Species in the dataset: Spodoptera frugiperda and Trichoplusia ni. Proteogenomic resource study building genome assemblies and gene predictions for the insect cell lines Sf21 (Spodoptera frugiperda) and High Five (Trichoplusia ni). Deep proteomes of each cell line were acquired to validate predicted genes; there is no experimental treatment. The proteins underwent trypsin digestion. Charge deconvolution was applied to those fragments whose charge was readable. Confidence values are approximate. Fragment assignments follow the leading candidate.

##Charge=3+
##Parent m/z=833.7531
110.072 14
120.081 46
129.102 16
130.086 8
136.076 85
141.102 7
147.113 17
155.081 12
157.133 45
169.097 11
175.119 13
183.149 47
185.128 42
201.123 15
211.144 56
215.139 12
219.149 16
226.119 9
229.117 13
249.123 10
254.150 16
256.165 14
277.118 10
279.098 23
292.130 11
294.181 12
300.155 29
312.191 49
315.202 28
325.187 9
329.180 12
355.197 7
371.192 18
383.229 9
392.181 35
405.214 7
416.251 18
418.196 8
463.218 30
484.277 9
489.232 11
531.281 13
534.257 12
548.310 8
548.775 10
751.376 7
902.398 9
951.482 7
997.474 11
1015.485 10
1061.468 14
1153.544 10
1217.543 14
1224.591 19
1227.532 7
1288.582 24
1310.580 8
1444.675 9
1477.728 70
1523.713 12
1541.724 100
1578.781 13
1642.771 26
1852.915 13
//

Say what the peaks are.
110.07: immonium H
129.10: y1-H2O+
130.09: y1-NH3+
136.08: immonium Y
141.10: int(AP-CO)
147.11: y1+
155.08: int(PG)
157.13: a2+
169.10: int(AP)
183.15: int(PI-CO)
185.13: b2+
201.12: y2-NH3+
211.14: int(PI)
215.14: int(IT)
229.12: int(DL)
254.15: int(PGV)
279.10: int(YD)
294.18: int(PIT-H2O)
300.16: int(DLA)
312.19: int(PIT)
315.20: y3+
325.19: int(PGVA)
355.20: int(TPGV)
383.23: int(APIT)
392.18: int(LYD)
416.25: y4+
463.22: b4+
531.28: y5+
751.38: y7-CH4SO+
902.40: y8+
951.48: y9-CH4SO+
997.47: y9-H2O+
1015.49: y9+
1153.54: y11-CH4SO+
1217.54: y11+
1224.59: y12-CH4SO+
1288.58: y12+
1444.68: y14+
1477.73: y15-CH4SO+
1523.71: y15-H2O+
1541.72: y15+
1578.78: y16-CH4SO+
1642.77: y16+
1852.92: y18+

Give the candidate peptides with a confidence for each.
ALYDLAPITPGVASDLSHM[+15.9949]DTPAK, 98%

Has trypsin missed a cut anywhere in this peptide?
No site was missed.